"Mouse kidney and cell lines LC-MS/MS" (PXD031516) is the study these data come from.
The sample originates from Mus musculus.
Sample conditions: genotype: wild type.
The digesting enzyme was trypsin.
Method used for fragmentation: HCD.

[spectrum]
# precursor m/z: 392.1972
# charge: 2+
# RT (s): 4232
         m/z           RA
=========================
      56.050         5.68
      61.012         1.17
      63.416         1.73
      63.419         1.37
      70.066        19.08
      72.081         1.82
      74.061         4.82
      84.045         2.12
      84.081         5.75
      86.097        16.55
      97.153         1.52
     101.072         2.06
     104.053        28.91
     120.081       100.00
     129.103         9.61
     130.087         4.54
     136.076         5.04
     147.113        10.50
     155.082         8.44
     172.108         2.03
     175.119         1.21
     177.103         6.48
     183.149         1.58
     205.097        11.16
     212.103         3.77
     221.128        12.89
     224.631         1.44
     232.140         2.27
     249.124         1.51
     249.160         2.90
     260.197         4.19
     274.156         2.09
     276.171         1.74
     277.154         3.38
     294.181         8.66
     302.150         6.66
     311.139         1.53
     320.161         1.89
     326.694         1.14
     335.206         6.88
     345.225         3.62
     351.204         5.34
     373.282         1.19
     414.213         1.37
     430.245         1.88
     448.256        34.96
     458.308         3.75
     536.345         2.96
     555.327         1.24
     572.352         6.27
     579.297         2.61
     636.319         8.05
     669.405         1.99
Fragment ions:
147.113 y_1
294.181 y_2
351.204 y_3
448.256 y_4
224.631 y_4++
579.297 y_5
636.319 y_6
205.097 b_2
129.103 y_1-H2O
130.087 y_1-NH3
276.171 y_2-H2O
277.154 y_2-NH3
430.245 y_4-H2O
177.103 a_2
155.082 int. PG
302.150 int. PGF
70.066 imm P
84.081 imm K-NH3
104.053 imm M
120.081 imm F
Best candidate: FGMPGFK, probability 99%
Mass error: +1.7 ppm
Share of listed intensity explained: 71%
Backbone bonds with an ion: 6 of 6
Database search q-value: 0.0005
Source protein: AHNAK nucleoprotein (Ahnak, E9Q616)
Taxon: Mus musculus
Precursor neutral mass: 782.380 Da
Probable second peptide in the scan: LPNLLGR, 2+, precursor 391.75. Ions: y_1 175.119, y_2 232.140, y_3 345.225, y_4 458.308, y_5 572.352, y_6 669.405